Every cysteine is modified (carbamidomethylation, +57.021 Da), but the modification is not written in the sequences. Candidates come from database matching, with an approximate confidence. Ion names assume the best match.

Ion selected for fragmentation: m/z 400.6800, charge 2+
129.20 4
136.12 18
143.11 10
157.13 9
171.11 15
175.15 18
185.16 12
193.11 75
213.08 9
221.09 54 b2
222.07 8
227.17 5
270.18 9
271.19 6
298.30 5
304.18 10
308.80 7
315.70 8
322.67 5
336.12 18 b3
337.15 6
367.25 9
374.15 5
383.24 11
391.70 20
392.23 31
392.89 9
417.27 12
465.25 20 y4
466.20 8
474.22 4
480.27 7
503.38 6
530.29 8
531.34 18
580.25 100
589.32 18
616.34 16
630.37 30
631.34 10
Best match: GYDGFNK (confidence 0.90)
Chemical formula: C36H49N9O12
Calculated mass: 799.3501 Da
Precursor error: -5.8 ppm
Source protein: FAS1 domain-containing protein (AB1Y20_020561, A0AB34JXS5)
Residues: 102-108
Species: Prymnesium parvum
Neutral mass: 799.345 Da
Order taken from the database: G1-Y2, G4-K7

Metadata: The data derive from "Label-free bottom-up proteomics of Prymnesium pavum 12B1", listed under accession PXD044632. Organism of origin: Prymnesium parvum. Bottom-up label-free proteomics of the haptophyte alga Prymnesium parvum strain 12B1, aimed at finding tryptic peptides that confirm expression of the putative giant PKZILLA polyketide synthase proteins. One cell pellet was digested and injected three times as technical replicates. Conditions of this sample: strain: 12B1; material: lyophilized cell pellet; extract: tryptic peptides (urea/SDS lysate). The proteins had been digested by trypsin. Instrument and fragmentation method: Orbitrap Fusion, CID.